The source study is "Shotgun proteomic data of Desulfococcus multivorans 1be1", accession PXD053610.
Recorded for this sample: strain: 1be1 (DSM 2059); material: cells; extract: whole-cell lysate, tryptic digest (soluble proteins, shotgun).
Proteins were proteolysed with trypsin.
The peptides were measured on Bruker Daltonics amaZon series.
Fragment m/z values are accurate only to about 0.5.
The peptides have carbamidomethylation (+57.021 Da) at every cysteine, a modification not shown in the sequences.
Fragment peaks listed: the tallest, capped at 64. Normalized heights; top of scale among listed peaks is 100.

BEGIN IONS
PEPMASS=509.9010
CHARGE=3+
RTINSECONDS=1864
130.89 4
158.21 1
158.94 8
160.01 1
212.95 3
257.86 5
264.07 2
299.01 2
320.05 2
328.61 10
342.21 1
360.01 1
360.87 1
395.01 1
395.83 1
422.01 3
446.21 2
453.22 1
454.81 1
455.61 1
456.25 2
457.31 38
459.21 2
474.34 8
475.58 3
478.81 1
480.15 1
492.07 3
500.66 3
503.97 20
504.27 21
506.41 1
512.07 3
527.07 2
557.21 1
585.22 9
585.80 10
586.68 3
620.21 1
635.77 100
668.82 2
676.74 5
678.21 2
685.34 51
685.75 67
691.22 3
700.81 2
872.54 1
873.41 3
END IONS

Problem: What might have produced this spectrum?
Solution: SAVTFNHDEHNEK
Match confidence: 99%
Other candidates: n/a

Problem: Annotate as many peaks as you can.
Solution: 328.61 (y5²⁺) | 512.07 (y8²⁺ +NHD) | 585.22 (y9²⁺ +F) | 635.77 (y10²⁺ +T) | 685.75 (y11²⁺ +V) | 457.31 (y11³⁺) | 158.94 (b2 +SA) | 691.22 (b12²⁺) | 504.27 (prec-H2O³⁺)

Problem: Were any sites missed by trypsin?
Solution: No missed sites.

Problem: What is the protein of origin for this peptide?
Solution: Cytochrome c, class III, conserved region (dsmv_0153, S7V7A1), residues 46 to 58.